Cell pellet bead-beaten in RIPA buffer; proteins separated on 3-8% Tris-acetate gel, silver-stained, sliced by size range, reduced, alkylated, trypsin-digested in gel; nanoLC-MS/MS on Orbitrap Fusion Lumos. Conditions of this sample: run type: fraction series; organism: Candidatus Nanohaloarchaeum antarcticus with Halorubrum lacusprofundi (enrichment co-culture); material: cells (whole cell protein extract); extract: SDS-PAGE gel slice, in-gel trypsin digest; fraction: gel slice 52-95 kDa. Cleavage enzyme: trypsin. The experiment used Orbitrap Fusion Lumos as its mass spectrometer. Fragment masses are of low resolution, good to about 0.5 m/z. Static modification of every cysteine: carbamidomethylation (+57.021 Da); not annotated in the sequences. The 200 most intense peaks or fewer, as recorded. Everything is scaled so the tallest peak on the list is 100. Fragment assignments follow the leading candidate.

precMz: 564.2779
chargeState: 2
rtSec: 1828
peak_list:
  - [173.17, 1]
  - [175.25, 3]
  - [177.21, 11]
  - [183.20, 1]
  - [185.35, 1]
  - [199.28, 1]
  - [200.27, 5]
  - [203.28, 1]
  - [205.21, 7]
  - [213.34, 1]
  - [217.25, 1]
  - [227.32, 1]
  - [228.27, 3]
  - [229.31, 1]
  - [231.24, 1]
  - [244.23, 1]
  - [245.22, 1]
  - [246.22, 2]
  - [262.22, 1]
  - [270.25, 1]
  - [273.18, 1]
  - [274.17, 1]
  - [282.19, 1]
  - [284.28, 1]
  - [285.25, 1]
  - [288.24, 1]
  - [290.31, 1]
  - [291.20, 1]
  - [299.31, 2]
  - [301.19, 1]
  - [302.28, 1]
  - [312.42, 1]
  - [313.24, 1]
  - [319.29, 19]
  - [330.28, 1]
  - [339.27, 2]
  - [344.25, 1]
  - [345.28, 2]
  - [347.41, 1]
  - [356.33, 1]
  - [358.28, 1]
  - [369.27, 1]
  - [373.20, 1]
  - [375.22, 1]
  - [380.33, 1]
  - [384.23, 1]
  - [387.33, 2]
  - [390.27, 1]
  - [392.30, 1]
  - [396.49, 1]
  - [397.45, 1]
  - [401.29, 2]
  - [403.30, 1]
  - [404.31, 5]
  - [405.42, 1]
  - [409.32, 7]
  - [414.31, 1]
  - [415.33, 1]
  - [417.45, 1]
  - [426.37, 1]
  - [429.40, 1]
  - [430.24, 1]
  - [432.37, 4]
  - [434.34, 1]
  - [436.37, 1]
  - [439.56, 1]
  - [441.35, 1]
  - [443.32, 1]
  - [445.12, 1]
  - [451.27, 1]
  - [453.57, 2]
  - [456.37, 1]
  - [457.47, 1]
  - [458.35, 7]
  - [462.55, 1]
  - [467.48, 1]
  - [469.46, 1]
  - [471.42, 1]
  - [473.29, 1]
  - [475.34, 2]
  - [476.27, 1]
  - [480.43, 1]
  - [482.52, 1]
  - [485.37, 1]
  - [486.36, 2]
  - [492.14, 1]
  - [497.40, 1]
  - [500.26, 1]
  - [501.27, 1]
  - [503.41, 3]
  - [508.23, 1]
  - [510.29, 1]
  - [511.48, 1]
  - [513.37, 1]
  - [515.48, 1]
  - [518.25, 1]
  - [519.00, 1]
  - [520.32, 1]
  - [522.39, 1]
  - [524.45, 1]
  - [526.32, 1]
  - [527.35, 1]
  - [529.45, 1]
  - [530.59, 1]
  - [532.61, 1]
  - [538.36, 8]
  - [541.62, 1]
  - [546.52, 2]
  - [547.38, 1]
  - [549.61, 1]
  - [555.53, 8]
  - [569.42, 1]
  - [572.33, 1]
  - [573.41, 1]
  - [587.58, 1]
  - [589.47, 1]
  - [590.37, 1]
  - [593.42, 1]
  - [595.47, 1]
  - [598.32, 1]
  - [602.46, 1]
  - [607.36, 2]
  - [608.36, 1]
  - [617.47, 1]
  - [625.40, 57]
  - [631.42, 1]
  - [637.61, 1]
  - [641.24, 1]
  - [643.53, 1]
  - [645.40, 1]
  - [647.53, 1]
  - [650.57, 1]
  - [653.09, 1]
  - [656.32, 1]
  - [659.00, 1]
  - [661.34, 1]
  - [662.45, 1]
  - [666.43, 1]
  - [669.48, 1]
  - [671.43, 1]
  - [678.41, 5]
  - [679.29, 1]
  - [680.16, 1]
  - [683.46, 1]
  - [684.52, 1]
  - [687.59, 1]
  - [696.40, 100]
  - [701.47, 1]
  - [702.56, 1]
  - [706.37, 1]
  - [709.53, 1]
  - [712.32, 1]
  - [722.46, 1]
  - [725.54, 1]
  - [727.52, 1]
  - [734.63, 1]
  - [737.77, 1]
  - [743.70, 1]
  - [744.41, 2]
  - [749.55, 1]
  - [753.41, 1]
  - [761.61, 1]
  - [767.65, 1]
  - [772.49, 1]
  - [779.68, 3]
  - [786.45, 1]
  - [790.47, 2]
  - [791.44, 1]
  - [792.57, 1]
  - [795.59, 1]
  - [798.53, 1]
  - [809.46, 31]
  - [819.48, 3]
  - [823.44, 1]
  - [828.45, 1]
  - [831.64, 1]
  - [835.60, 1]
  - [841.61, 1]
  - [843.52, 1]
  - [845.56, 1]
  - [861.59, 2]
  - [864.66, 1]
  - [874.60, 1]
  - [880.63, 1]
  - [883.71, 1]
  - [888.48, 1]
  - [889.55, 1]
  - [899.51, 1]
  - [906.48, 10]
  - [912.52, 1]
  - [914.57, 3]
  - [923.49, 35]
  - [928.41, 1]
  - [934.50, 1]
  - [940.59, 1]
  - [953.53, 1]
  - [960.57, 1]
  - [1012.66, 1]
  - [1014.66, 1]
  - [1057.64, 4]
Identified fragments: 175.25 y1, 177.21 a2, 205.21 b2, 228.27 y2-H2O, 319.29 b3, 404.31 a4, 409.32 y3, 432.37 b4, 486.36 b5-NH3, 503.41 b5, 538.36 y4, 555.53 parent-H2O++, 625.40 y5, 678.41 y6-H2O, 679.29 y6-H2O 13C, 696.40 y6, 809.46 y7, 906.48 y8-NH3, 923.49 y8
Sequence: GFNLASEYAR - firm, 99%
Formula: C50H74N14O16; Theoretical neutral mass: 1126.5407 Da; Error: +0.5 ppm; Intensity explained: 67%; Observed mass: 1126.541 Da